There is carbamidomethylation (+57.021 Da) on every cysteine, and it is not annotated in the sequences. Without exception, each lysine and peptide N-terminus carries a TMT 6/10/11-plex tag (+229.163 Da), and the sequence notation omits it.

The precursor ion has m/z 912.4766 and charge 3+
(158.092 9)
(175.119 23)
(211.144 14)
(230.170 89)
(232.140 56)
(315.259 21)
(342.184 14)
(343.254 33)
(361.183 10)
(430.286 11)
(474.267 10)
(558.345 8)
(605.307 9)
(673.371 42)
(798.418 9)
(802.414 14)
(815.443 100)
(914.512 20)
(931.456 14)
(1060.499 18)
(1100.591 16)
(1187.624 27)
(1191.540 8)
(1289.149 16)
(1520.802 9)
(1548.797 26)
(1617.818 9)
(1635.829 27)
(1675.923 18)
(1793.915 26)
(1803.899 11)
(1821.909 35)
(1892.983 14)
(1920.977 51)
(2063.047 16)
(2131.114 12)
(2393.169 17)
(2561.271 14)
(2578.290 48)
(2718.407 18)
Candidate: LSQDEEEMKSWVPLMIEGR
Probability correct: 99%
Theoretical neutral mass: 2734.4076 Da; Mass error: +0.1 ppm; Share of listed intensity explained: 90%; Bonds covered: 17 of 18; Observed mass: 2734.408 Da; Residues the ladder does not order: P13-L14
Peak labels: y7 = 815.443; tag ion = 230.170; y2 = 232.140; b12 = 1920.977; b4 = 673.371; b11 = 1821.909; b1 = 343.254; y10 = 1187.624; b10 = 1635.829; a11 = 1793.915; b9 = 1548.797; y1 = 175.119; a1 = 315.259; y8 = 914.512; y12 = 1675.923; b7 = 1060.499; y18 = 2393.169; y15 = 2063.047; y9 = 1100.591; b6 = 931.456; int. PLM = 342.184; int. PL = 211.144; b5 = 802.414; a12 = 1892.983; b14 = 2131.114; b2 = 430.286; b11-18 = 1803.899; y3 = 361.183; y4 = 474.267; b10-18 = 1617.818; a9 = 1520.802; y5 = 605.307; y7-17 = 798.418; y1-17 = 158.092; b3 = 558.345; b8 = 1191.540

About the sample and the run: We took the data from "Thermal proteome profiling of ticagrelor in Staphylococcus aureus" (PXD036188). Organism of origin: Staphylococcus aureus. The sample: tmt mix: ticagrelor doses and temperatures (2D thermal proteome profiling). Peptides were produced with trypsin as the protease. Run on Q Exactive.